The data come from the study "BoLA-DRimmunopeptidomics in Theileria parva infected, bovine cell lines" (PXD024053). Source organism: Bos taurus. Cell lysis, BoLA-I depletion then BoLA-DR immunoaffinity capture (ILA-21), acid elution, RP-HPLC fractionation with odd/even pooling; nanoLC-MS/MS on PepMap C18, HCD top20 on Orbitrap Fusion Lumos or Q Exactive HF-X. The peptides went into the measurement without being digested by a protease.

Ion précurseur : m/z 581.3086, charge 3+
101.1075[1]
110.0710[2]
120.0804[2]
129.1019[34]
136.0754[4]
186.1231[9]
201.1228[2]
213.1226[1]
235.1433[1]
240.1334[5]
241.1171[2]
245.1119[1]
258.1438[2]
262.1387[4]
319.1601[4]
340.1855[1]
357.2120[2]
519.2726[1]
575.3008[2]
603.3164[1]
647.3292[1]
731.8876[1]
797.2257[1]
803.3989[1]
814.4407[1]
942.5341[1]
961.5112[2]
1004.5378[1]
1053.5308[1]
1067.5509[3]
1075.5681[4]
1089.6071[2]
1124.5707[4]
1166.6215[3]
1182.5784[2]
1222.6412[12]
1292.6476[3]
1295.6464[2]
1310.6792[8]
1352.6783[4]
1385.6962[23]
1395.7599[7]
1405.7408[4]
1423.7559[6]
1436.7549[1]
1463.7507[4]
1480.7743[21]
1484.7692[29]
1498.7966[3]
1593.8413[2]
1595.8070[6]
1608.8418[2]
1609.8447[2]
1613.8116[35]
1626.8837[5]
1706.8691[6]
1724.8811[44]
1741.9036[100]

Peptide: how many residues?
Peptide length = 15 residues.

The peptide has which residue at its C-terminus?
Aspartate, symbol D.

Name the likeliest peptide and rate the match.
KEVYFAERVTSLGKD
Assignment confidence: very high, 99%
Also possible: none found

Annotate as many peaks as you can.
262.1387: y2
319.1601: y3
519.2726: y5
1004.5378: y9
1075.5681: y10
1222.6412: y11
1385.6962: y12
1484.7692: y13
1613.8116: y14
258.1438: b2
357.2120: b3
1310.6792: b11
1423.7559: b12
1480.7743: b13
245.1119: y2-NH3
1595.8070: y14-H2O
240.1334: b2-H2O
241.1171: b2-NH3
340.1855: b3-NH3
603.3164: b10-H2O++
1292.6476: b11-H2O
647.3292: b11-NH3++
1405.7408: b12-H2O
1463.7507: b13-NH3
731.8876: b13-H2O++
101.1075: a1
1395.7599: a12
575.3008: precursor-H2O+++
1741.9036: precursor
186.1231: GK internal
201.1228: VT internal
120.0804: F immonium
136.0754: Y immonium

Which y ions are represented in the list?
y2, y3, y5, y9, y10, y11, y12, y13 and y14.

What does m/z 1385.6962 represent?
Identity of m/z 1385.6962: y12 - the last 12 residues (YFAERVTSLGKD), charge 1+.

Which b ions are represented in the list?
b2, b3, b11, b12 and b13.